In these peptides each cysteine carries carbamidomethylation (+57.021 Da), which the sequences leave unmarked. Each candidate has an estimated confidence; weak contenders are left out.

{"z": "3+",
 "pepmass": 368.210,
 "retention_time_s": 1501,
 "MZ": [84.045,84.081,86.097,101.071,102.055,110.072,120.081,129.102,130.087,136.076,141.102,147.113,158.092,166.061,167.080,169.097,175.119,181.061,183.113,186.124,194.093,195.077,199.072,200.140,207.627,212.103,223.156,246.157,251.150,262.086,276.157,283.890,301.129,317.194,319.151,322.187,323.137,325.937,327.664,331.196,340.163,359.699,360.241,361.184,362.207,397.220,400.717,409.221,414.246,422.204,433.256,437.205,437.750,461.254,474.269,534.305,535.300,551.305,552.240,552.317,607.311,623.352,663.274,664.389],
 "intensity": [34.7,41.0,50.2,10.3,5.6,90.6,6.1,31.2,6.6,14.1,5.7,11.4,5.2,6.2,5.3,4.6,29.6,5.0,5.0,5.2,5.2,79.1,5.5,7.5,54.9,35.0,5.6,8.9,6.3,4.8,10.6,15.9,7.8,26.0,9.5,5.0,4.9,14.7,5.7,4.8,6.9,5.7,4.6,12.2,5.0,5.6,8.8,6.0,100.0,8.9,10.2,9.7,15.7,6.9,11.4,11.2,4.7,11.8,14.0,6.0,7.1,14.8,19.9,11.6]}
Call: FYKLHE(-18.01)RK
Reliability: 85%
Close rivals: n/a
Monoisotopic mass: 1101.6083 Da; Intensity explained: 48%; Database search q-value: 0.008
Peak identities: 414.246 y_3 | 110.072 Imm-H | 207.627 y_3^2 | 86.097 Imm-L/I | 84.081 Imm-K-NH3 | 129.102 y_1-H2O | 136.076 Imm-Y | 551.305 y_4 | 664.389 y_5 | 147.113 y_1 | 534.305 b_4-H2O | 276.157 y_4^2 | 422.204 b_3-NH3 | 130.087 y_1-NH3 | 251.150 int LH | 120.081 Imm-F | 552.317 b_4 | 397.220 y_3-NH3 | 223.156 int LH-CO | 362.207 parent-H2O^3

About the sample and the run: The sample is from Homo sapiens. Recorded for this sample: material: cells; extract: anti-Flag immunoprecipitation. The digest was prepared with trypsin. Instrument: Q Exactive HF, HCD.